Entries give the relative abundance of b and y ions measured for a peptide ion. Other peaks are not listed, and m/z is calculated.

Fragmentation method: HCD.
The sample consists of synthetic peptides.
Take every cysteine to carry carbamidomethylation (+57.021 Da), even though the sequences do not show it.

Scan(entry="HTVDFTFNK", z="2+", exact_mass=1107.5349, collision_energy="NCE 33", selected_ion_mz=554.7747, peaks=[(147.113, 44, "y1"), (239.114, 100, "b2"), (261.156, 79, "y2"), (338.182, 11, "b3"), (351.166, 3, "b6(2+)"), (386.187, 3, "y6(2+)"), (408.224, 40, "y3"), (453.209, 36, "b4"), (509.272, 21, "y4"), (600.278, 30, "b5"), (656.340, 26, "y5"), (701.325, 28, "b6"), (771.367, 18, "y6"), (848.394, 10, "b7"), (870.436, 34, "y7"), (962.437, 7, "b8"), (971.483, 34, "y8")])

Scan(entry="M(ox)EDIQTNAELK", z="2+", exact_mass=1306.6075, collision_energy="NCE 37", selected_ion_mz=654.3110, peaks=[(147.113, 43, "y1"), (260.197, 58, "y2"), (277.085, 74, "b2"), (389.239, 20, "y3"), (392.112, 100, "b3"), (460.277, 27, "y4"), (505.196, 9, "b4"), (574.320, 34, "y5"), (633.255, 5, "b5"), (675.367, 61, "y6"), (734.303, 2, "b6"), (803.426, 39, "y7"), (916.510, 31, "y8"), (919.383, 3, "b8"), (1031.537, 26, "y9"), (1160.579, 7, "y10")])

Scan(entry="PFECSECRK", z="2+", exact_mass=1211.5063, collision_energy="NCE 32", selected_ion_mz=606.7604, peaks=[(245.128, 51, "b2"), (374.171, 28, "b3"), (463.245, 19, "y3"), (484.700, 13, "y7(2+)"), (534.202, 13, "b4"), (558.234, 59, "y8(2+)"), (592.287, 9, "y4"), (679.319, 29, "y5"), (839.350, 61, "y6"), (968.392, 100, "y7"), (1115.461, 55, "y8")])

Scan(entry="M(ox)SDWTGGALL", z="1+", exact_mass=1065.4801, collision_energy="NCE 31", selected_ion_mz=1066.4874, peaks=[(235.075, 58, "b2"), (245.186, 11, "y2"), (350.102, 100, "b3"), (536.181, 33, "b4"), (637.229, 19, "b5"), (694.250, 9, "b6"), (751.272, 13, "b7"), (822.309, 36, "b8"), (935.393, 11, "b9")])

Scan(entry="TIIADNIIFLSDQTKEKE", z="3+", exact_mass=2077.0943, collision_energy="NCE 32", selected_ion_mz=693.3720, peaks=[(148.060, 2, "y1"), (215.139, 100, "b2"), (276.155, 16, "y2"), (328.223, 11, "b3"), (399.260, 3, "b4"), (405.198, 8, "y3"), (439.217, 4, "y7(2+)"), (482.733, 2, "y8(2+)"), (533.293, 13, "y4"), (539.275, 3, "y9(2+)"), (612.809, 5, "y10(2+)"), (628.330, 3, "b6"), (634.341, 10, "y5"), (669.351, 11, "y11(2+)"), (725.893, 2, "y12(2+)"), (741.414, 4, "b7"), (762.399, 12, "y6"), (782.914, 5, "y13(2+)"), (840.428, 14, "y14(2+)"), (875.947, 25, "y15(2+)"), (877.426, 13, "y7"), (932.489, 37, "y16(2+)"), (964.458, 47, "y8"), (1077.542, 45, "y9"), (1224.611, 73, "y10"), (1337.695, 54, "y11"), (1450.779, 4, "y12")])

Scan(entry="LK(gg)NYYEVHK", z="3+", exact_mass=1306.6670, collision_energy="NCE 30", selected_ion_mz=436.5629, peaks=[(142.589, 2, "y2(2+)"), (147.113, 24, "y1"), (192.124, 6, "y3(2+)"), (284.172, 71, "y2"), (338.177, 13, "y5(2+)"), (383.240, 48, "y3"), (419.708, 9, "y6(2+)"), (470.272, 39, "b3"), (476.730, 11, "y7(2+)"), (512.283, 100, "y4"), (597.799, 18, "y8(2+)"), (633.336, 30, "b4"), (675.346, 70, "y5"), (838.409, 21, "y6"), (952.452, 30, "y7")])

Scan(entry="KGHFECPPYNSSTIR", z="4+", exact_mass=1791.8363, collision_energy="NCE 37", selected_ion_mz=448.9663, peaks=[(175.119, 57, "y1"), (186.124, 5, "b2"), (288.203, 33, "y2"), (300.150, 8, "b5(2+)"), (323.183, 12, "b3"), (380.166, 76, "b6(2+)"), (389.251, 66, "y3"), (428.692, 100, "b7(2+)"), (470.251, 6, "b4"), (476.283, 58, "y4"), (477.219, 24, "b8(2+)"), (563.315, 59, "y5"), (599.294, 14, "b5"), (677.358, 36, "y6"), (759.324, 44, "b6"), (840.421, 2, "y7"), (856.377, 10, "b7")])

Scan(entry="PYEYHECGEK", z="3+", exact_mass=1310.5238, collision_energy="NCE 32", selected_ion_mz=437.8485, peaks=[(147.113, 100, "y1"), (247.107, 6, "y4(2+)"), (261.123, 40, "b2"), (276.155, 10, "y2"), (333.177, 24, "y3"), (345.648, 11, "b5(2+)"), (380.158, 51, "y6(2+)"), (390.166, 34, "b3"), (410.169, 7, "b6(2+)"), (461.690, 48, "y7(2+)"), (493.208, 46, "y4"), (526.211, 23, "y8(2+)"), (607.743, 64, "y9(2+)"), (622.250, 57, "y5"), (759.309, 49, "y6"), (922.372, 38, "y7"), (1051.415, 11, "y8")])